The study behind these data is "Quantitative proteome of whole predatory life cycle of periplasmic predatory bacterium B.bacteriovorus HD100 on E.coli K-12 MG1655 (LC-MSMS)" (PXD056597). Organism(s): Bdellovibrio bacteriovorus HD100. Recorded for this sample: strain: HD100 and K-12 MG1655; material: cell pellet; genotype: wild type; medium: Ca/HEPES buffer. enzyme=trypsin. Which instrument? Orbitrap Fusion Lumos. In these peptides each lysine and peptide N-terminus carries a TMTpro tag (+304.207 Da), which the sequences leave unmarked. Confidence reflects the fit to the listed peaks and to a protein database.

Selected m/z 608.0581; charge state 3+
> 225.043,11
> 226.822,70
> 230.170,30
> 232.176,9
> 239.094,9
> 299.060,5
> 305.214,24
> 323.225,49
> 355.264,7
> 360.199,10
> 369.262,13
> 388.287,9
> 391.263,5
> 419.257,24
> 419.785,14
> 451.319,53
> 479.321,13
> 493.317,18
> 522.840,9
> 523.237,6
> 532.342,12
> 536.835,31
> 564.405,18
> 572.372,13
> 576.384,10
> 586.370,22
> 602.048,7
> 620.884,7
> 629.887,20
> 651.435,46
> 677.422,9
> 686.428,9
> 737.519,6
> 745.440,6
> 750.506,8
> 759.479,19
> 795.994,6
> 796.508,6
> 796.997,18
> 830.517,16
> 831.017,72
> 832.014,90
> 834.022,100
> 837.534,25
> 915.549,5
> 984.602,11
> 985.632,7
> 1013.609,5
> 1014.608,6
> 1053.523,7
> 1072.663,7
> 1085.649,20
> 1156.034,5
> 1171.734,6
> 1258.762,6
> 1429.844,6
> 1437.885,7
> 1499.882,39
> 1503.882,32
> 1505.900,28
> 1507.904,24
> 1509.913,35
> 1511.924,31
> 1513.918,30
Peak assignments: 451.319 [y1 +K], 564.405 [y2 +L], 651.435 [y3 +S], 750.506 [y4 +V], 837.534 [y5 +S], 984.602 [y6 +F], 1085.649 [y7 +T], 737.519 [b1 +K], 369.262 [b1^2+], 419.785 [b2^2+ +T], 985.632 [b3 +F], 493.317 [b3^2+], 1072.663 [b4 +S], 536.835 [b4^2+], 1171.734 [b5 +V], 586.370 [b5^2+], 1258.762 [b6 +S], 629.887 [b6^2+], 686.428 [b7^2+ +L], 620.884 [b6-18^2+], 677.422 [b7-18^2+], 602.048 [prec-18^3+], 305.214 [tag ion]
Matches: {"KTFSVSLK": "very strong, 99%"}
Chemical formula: C66[13C]21H147N13[15N]6O21
Calculated mass: 1821.1546 Da
Mass error: -1.1 ppm
Share of listed intensity explained: 30%
Bond coverage: 7 of 7
From protein: Cell shape-determining protein MreC (mreC, Q6MKE1)
Measured neutral mass: 1821.152 Da
Residues whose order the peaks leave open: none